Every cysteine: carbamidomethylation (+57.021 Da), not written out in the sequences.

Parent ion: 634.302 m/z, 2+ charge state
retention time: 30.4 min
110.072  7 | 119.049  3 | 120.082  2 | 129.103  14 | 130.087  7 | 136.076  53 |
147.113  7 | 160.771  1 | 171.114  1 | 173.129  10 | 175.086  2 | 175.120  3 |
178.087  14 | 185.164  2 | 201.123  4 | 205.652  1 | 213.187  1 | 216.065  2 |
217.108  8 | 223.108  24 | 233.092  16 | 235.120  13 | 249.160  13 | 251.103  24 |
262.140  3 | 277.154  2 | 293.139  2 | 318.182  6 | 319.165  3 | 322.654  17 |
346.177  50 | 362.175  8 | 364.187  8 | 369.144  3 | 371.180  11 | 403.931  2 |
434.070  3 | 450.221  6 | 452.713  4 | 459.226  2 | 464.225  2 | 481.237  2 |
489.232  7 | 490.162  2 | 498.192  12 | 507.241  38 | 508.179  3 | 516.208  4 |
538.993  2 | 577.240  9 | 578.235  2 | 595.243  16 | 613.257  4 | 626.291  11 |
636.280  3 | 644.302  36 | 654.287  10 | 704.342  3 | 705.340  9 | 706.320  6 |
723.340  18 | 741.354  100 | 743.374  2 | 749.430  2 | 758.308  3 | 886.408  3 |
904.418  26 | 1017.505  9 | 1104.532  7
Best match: YSIYPHGSTDK (almost certain)
PTMs: none | Molecular formula: C57H82N14O19 | Intensity explained: 78% | Cleavages seen: 9 of 10 | Protein: Proteasome subunit beta type-7 (PSMB7, Q99436) | Measured neutral mass: 1266.589 Da | Order not fixed by the main ion series: S8-T9
Assignments: 110.07 -> Imm-H | 129.10 -> y1-H2O | 130.09 -> y1-NH3 | 136.08 -> Imm-Y | 147.11 -> y1 | 173.13 -> int(SI-CO) | 201.12 -> int(SI) | 223.11 -> a2 | 233.09 -> b2-H2O | 235.12 -> int(PH) | 249.16 -> int(IY-CO) | 251.10 -> b2 | 262.14 -> y2 | 277.15 -> int(IY) | 322.65 -> y6++ | 346.18 -> b3-H2O | 362.18 -> y7-H2O++ | 364.19 -> b3 | 371.18 -> y7++ | 450.22 -> y4 | 452.71 -> y8++ | 489.23 -> y5-H2O | 507.24 -> y5 | 626.29 -> y6-H2O | 644.30 -> y6 | 723.34 -> y7-H2O | 741.35 -> y7 | 886.41 -> y8-H2O | 904.42 -> y8 | 1017.51 -> y9 | 1104.53 -> y10

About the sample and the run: The sample was prepared from Homo sapiens. Fragmentation mode: HCD.